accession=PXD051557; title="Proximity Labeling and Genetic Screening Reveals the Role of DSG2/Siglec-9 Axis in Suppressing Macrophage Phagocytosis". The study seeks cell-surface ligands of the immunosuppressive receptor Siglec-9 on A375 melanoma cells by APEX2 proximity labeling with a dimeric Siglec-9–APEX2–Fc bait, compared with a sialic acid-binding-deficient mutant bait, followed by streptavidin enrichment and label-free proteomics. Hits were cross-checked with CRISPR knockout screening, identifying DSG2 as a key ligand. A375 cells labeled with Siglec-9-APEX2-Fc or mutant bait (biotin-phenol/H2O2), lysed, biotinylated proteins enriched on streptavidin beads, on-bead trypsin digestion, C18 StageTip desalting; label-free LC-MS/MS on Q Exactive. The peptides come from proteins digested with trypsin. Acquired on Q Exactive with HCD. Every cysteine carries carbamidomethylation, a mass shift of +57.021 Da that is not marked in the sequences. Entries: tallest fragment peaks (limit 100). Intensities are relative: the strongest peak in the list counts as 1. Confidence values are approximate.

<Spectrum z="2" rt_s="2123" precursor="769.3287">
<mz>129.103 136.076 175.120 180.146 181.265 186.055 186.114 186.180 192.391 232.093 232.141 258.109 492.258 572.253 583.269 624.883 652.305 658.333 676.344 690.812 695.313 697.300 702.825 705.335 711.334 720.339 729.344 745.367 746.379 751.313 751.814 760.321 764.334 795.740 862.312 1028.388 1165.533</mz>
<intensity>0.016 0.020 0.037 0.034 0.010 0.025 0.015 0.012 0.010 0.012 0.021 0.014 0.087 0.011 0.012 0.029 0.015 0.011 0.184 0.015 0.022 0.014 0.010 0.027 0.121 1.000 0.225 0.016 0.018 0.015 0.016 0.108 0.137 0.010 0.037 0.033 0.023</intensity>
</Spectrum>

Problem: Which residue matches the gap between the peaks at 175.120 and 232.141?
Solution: That is a gap of 57.021, so it matches glycine (G) (residue mass 57.021).

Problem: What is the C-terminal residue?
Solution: R (arginine).

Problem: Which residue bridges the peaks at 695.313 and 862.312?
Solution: The separation is 166.999, consistent with serine (S) with phosphorylation at residue mass 166.998.

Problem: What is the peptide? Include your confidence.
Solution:
1. SGSYSGRS[Phospho]PSPYGR	99%

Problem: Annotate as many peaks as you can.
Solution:
| m/z | ion |
|---|---|
| 175.120 | y1 |
| 232.141 | y2 |
| 492.258 | y4 |
| 676.344 | y6 |
| 572.253 | y10^2 |
| 697.300 | y12^2 |
| 232.093 | b3 |
| 695.313 | b7 |
| 862.312 | b8 |
| 658.333 | y6-18 |
| 745.367 | y7-98 |
| 764.334 | b8-98 |
| 1028.388 | b10-18 |
| 720.339 | precursor-98^2 |
| 760.321 | precursor-18^2 |
| 136.076 | immonium Y |

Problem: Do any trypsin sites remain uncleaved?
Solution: 1 missed, following R7.

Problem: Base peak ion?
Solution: That's precursor-98^2 at m/z 720.339, in other words the whole peptide after loss of phosphoric acid.

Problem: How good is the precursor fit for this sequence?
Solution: The error is +4.6 ppm, given a calculated m/z of 769.3252.

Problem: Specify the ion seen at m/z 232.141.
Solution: m/z 232.141 represents y2, namely the last 2 residues (GR), charge 1+.